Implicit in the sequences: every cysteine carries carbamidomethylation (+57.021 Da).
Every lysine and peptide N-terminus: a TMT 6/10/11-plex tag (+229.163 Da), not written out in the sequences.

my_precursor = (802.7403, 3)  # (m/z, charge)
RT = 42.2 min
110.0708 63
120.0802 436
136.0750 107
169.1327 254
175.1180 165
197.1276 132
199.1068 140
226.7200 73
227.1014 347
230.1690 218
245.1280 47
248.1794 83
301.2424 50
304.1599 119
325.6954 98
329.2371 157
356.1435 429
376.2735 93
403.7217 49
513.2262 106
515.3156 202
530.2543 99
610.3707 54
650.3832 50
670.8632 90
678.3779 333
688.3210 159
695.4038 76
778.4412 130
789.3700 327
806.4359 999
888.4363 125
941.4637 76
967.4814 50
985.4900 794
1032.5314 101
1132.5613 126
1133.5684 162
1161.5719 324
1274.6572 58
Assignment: VWYQPEEIFPVTGTPEER
How sure: secure, 99%
Molecular formula: C109[13C]4H165N24[15N]O33 | Mass error: -4.8 ppm | Explained intensity: 90% | Cleavages seen: 14 of 17 | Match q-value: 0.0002
Explained peaks:
175.1180	y1
304.1599	y2
530.2543	y4
688.3210	y6
789.3700	y7
888.4363	y8
985.4900	y9
1132.5613	y10
329.2371	b1
515.3156	b2
678.3779	b3
806.4359	b4
1032.5314	b6
1161.5719	b7
1274.6572	b8
513.2262	y4-NH3
967.4814	y9-H2O
301.2424	a1
650.3832	a3
778.4412	a4
1133.5684	a7
169.1327	internal PV-CO
197.1276	internal PV
199.1068	internal TP
227.1014	internal PE
245.1280	internal FP
356.1435	internal PEE
120.0802	Imm-F
136.0750	Imm-Y
230.1690	whole tag

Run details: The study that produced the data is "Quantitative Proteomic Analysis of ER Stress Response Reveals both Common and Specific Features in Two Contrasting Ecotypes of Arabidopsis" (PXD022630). The sample derives from Arabidopsis thaliana. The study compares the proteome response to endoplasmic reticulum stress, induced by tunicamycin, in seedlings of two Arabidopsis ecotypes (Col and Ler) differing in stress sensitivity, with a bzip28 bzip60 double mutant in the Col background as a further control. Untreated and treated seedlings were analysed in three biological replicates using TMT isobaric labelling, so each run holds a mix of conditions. Conditions of this sample: material: whole seedlings. The proteins underwent trypsin digestion. Note that the data were acquired on Q Exactive with HCD fragmentation.